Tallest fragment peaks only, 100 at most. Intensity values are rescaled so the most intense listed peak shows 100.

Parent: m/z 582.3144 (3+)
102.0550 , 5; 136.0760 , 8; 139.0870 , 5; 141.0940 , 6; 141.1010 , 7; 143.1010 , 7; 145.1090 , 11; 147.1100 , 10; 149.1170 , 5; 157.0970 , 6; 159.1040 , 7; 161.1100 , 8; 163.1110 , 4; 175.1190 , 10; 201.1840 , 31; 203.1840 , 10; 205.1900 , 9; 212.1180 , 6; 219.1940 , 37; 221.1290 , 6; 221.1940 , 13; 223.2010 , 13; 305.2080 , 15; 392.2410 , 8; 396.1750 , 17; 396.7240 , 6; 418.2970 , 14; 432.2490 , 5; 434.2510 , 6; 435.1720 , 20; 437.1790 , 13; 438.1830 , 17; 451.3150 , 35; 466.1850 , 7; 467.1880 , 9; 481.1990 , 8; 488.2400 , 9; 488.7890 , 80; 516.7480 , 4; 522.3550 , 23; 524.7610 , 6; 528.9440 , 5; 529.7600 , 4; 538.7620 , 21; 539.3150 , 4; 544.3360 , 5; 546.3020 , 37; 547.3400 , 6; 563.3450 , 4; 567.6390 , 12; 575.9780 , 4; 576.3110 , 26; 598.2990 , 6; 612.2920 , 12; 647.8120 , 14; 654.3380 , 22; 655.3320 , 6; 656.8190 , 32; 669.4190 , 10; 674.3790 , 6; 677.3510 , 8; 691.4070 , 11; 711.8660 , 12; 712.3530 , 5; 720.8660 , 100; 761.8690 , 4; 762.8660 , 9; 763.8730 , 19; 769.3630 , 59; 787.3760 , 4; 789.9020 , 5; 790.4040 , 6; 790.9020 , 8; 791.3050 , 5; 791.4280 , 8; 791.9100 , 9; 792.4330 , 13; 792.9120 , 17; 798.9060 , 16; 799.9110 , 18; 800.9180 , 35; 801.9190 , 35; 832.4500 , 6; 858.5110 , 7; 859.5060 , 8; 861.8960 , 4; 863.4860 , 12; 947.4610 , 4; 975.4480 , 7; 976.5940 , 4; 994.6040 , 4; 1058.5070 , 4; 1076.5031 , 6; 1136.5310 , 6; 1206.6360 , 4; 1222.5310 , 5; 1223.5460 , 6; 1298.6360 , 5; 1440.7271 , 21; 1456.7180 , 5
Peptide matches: no peptide assigned
Precursor neutral mass: 1743.921 Da

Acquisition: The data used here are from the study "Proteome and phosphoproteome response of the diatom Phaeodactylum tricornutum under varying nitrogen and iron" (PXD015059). Material from Phaeodactylum tricornutum was analysed. Conditions of this sample: material: cells. Peptides were produced with trypsin as the protease. What were the spectra measured on? LTQ Orbitrap Velos.